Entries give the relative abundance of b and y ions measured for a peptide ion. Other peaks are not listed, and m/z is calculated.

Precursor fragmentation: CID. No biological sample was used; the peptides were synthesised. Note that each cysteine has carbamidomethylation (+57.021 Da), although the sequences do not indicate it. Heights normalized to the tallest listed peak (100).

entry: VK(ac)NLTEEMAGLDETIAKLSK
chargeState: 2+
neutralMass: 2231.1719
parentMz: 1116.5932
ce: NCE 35
m_z: [347.23, 384.22, 475.32, 497.31, 546.36, 558.27, 598.36, 614.82, 623.36, 659.45, 727.40, 736.85, 753.40, 760.49, 787.37, 817.92, 843.92, 856.44, 868.44, 889.54, 924.98, 943.48, 982.01, 987.48, 1000.02, 1004.56, 1043.54, 1058.52, 1067.06, 1174.67, 1228.62, 1245.70, 1343.65, 1376.75, 1472.69, 1505.79, 1573.74, 1634.83, 1686.83, 1735.88, 1757.86, 1848.96, 1885.96, 1963.01, 1999.04]
RelativeIntensity: [6, 6, 8, 8, 12, 2, 7, 3, 2, 3, 13, 2, 2, 12, 2, 2, 1, 12, 3, 50, 11, 5, 18, 16, 4, 34, 9, 19, 2, 100, 11, 44, 7, 36, 2, 27, 1, 21, 2, 18, 3, 5, 5, 11, 2]
ann: ["y3", "b3", "y4", "b4", "y5", "b10 2+", "b5", "b11 2+", "y12 2+", "y6", "b6", "b13 2+", "y14 2+", "y7", "b14 2+", "y15 2+", "b15 2+", "b7", "y16 2+", "y8", "y17 2+", "b17 2+", "y18 2+", "b8", "b18 2+", "y9", "b19 2+", "b9", "y19 2+", "y11", "b11", "y12", "b12", "y13", "b13", "y14", "b14", "y15", "b15", "y16", "b16", "y17", "b17", "y18", "b18"]

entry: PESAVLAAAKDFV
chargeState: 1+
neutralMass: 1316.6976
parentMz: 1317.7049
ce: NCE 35
m_z: [484.24, 508.28, 579.31, 597.32, 650.35, 668.36, 721.39, 739.40, 810.44, 834.47, 933.54, 938.53, 1004.58, 1053.56, 1091.61, 1200.63, 1220.65]
RelativeIntensity: [3, 5, 7, 5, 9, 15, 16, 25, 26, 8, 2, 14, 2, 55, 10, 100, 1]
ann: ["b5", "y4", "y5", "b6", "y6", "b7", "y7", "b8", "b9", "y8", "y9", "b10", "y10", "b11", "y11", "b12", "y12"]

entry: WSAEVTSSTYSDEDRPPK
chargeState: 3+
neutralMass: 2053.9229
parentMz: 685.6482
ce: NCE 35
m_z: [249.16, 274.12, 341.22, 474.20, 497.32, 553.76, 573.27, 604.28, 647.80, 674.31, 691.32, 741.84, 791.37, 856.42, 857.86, 891.41, 934.93, 943.45, 954.92]
RelativeIntensity: [2, 6, 1, 3, 4, 2, 3, 3, 8, 30, 13, 70, 33, 28, 2, 100, 36, 2, 8]
ann: ["y4 2+", "b2", "y3", "b4", "y4", "y9 2+", "b5", "y10 2+", "y11 2+", "b6", "y12 2+", "y13 2+", "y14 2+", "y7", "b15 2+", "y16 2+", "y17 2+", "y8", "b17 2+"]

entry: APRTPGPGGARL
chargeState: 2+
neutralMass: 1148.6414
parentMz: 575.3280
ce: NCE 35
m_z: [290.66, 325.20, 426.25, 431.73, 473.28, 491.28, 509.78, 539.81, 580.32, 724.41, 734.39, 825.46, 862.45]
RelativeIntensity: [3, 13, 20, 3, 7, 40, 100, 7, 7, 57, 7, 20, 10]
ann: ["b6 2+", "b3", "b4", "b10 2+", "y5", "y10 2+", "b11 2+", "y11 2+", "b6", "y8", "b8", "y9", "b10"]

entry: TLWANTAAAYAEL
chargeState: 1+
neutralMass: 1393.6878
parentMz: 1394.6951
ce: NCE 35
m_z: [637.32, 687.35, 708.36, 758.38, 809.40, 829.42, 900.46, 923.45, 994.48, 1063.52, 1134.56, 1180.56, 1263.60]
RelativeIntensity: [2, 2, 4, 6, 2, 13, 32, 5, 5, 71, 61, 19, 100]
ann: ["y6", "b6", "y7", "b7", "y8", "b8", "b9", "y9", "y10", "b10", "b11", "y11", "b12"]

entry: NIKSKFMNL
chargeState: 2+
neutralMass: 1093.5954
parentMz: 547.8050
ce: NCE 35
m_z: [228.13, 246.14, 286.18, 356.23, 359.72, 377.19, 425.24, 434.24, 443.26, 482.26, 490.78, 524.25, 571.36, 652.35, 718.42, 739.38, 849.47, 867.48]
RelativeIntensity: [13, 8, 2, 3, 3, 5, 8, 27, 5, 35, 100, 15, 5, 5, 3, 32, 10, 47]
ann: ["b2", "y2", "b5 2+", "b3", "b6 2+", "y3", "b7 2+", "y7 2+", "b4", "b8 2+", "y8 2+", "y4", "b5", "y5", "b6", "y6", "b7", "y7"]

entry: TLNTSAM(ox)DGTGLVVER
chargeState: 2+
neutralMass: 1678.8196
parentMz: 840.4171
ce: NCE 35
m_z: [304.16, 329.18, 403.23, 430.23, 502.30, 517.26, 546.77, 588.30, 615.38, 625.81, 672.40, 676.33, 733.35, 735.33, 773.45, 789.89, 830.47, 850.36, 907.38, 945.50, 1008.43, 1065.45, 1092.54, 1163.57, 1178.54, 1250.60, 1277.60, 1351.65, 1376.67, 1465.70, 1505.72]
RelativeIntensity: [9, 4, 39, 7, 37, 4, 2, 4, 7, 4, 39, 7, 59, 17, 13, 13, 100, 9, 4, 30, 15, 4, 37, 41, 17, 33, 22, 17, 15, 7, 11]
ann: ["y2", "b3", "y3", "b4", "y4", "b5", "y10 2+", "b6", "y5", "y12 2+", "y6", "y13 2+", "y14 2+", "b7", "y7", "y15 2+", "y8", "b8", "b9", "y9", "b10", "b11", "y10", "y11", "b12", "y12", "b13", "y13", "b14", "y14", "b15"]

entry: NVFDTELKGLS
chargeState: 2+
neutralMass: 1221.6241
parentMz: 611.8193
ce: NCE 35
m_z: [214.12, 219.13, 276.16, 361.19, 404.25, 474.25, 476.21, 502.76, 505.26, 517.33, 554.80, 559.30, 577.26, 646.38, 706.30, 747.42, 819.39, 862.45, 947.48, 1004.50, 1009.52, 1117.59]
RelativeIntensity: [19, 3, 3, 14, 13, 4, 6, 13, 9, 11, 7, 100, 9, 10, 9, 14, 13, 26, 13, 36, 84, 11]
ann: ["b2", "y2", "y3", "b3", "y4", "b8 2+", "b4", "b9 2+", "y9 2+", "y5", "y10 2+", "b10 2+", "b5", "y6", "b6", "y7", "b7", "y8", "b8", "b9", "y9", "b10"]

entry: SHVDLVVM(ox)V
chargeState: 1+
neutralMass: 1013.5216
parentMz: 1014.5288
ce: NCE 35
m_z: [324.17, 364.19, 439.19, 552.28, 576.34, 651.35, 691.37, 750.41, 790.44, 897.45]
RelativeIntensity: [3, 3, 11, 32, 3, 100, 3, 89, 3, 68]
ann: ["b3", "y3", "b4", "b5", "y5", "b6", "y6", "b7", "y7", "b8"]